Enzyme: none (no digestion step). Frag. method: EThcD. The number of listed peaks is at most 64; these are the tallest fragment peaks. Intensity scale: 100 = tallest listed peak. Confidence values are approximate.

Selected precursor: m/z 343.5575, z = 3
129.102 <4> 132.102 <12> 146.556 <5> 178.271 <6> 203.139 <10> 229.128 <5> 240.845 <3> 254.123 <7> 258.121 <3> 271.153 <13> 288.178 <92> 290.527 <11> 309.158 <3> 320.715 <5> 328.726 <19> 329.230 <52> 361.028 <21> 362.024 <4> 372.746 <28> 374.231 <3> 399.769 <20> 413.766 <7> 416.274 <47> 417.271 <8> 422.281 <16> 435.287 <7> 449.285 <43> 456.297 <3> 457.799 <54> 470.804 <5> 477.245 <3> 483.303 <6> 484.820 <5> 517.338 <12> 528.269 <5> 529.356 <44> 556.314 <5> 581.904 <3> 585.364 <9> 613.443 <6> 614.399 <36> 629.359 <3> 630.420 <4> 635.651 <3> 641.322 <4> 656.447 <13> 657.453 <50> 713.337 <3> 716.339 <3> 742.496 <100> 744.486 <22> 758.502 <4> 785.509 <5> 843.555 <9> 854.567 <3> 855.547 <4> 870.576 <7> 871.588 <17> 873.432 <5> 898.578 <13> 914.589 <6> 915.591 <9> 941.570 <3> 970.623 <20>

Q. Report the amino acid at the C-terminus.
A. Leucine or isoleucine (L/I)

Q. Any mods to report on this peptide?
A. None.

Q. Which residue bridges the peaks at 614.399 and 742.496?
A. The spacing of 128.097 matches lysine (K), whose residue mass is 128.095.

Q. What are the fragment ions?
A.
* 132.102 = y1
* 203.139 = y2
* 517.338 = y5
* 630.420 = y6
* 614.399 = z6
* 742.496 = z7
* 271.153 = b2
* 320.715 = b5(2+)
* 413.766 = b7(2+)
* 449.285 = b8(2+)
* 288.178 = c2
* 416.274 = c3
* 529.356 = c4
* 657.453 = c5
* 329.230 = c5(2+)
* 744.486 = c6
* 372.746 = c6(2+)
* 843.555 = c7
* 422.281 = c7(2+)
* 914.589 = c8
* 457.799 = c8(2+)
* 374.231 = z4+H
* 254.123 = b2-NH3
* 656.447 = c5-H

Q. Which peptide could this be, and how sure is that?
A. NRKIKSVAL
Estimated confidence: 99%
Next best: none close

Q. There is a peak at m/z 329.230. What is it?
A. m/z 329.230 is due to c5(2+), that is, the first 5 residues (NRKIK), charge 2+.